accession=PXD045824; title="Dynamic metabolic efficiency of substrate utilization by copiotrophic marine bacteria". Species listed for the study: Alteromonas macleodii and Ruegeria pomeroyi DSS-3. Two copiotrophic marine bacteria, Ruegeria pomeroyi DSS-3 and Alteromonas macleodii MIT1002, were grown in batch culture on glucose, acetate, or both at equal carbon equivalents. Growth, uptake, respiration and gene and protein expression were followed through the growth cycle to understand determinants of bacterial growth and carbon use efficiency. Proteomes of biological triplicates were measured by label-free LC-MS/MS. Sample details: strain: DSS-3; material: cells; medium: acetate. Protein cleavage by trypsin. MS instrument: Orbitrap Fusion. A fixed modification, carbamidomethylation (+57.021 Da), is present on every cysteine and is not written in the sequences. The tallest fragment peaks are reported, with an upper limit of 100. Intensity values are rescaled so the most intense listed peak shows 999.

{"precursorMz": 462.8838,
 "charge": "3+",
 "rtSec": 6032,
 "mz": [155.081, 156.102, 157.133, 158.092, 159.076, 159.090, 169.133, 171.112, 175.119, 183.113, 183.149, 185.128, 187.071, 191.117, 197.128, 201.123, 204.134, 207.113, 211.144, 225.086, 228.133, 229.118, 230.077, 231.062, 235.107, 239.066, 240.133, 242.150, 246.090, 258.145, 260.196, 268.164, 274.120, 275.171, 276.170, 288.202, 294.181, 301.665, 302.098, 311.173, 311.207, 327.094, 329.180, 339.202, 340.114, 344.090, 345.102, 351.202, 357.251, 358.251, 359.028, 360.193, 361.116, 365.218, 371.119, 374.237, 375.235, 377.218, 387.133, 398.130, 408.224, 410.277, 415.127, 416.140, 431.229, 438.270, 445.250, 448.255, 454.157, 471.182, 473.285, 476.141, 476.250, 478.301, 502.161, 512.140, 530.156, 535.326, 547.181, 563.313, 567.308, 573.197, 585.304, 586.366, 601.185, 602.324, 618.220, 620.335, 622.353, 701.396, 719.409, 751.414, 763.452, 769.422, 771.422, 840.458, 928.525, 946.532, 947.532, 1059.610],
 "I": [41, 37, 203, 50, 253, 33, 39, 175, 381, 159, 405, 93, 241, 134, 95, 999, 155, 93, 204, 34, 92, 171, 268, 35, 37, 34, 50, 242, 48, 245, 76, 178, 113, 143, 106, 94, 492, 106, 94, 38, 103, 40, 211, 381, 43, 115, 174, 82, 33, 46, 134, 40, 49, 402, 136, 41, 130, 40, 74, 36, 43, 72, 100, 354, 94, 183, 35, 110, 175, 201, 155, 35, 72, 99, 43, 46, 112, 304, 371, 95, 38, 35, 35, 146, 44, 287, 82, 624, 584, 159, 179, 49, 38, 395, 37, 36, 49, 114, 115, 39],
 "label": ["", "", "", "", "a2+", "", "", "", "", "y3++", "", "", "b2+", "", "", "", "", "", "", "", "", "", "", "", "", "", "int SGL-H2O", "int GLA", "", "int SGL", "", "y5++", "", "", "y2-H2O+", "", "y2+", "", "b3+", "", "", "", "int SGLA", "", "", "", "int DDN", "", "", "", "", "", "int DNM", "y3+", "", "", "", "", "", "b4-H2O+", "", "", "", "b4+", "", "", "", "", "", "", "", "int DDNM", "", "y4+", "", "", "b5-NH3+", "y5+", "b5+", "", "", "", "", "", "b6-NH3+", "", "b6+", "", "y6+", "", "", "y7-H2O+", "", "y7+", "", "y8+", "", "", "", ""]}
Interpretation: ADDNMAFSGLAFK
Assignment confidence: firm, 99%
Next best: none in contention
Mods: none; Formula: C61H91N15O20S; Theoretical neutral mass: 1385.6286 Da; Precursor error: +0.7 ppm; Bond coverage: 10 of 12; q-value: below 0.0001; Source protein: Elongation factor G (fusA, Q5LMR4); Protein's organism: Ruegeria pomeroyi; Neutral mass: 1385.630 Da; Residues whose order the peaks leave open: A1-D2, F12-K13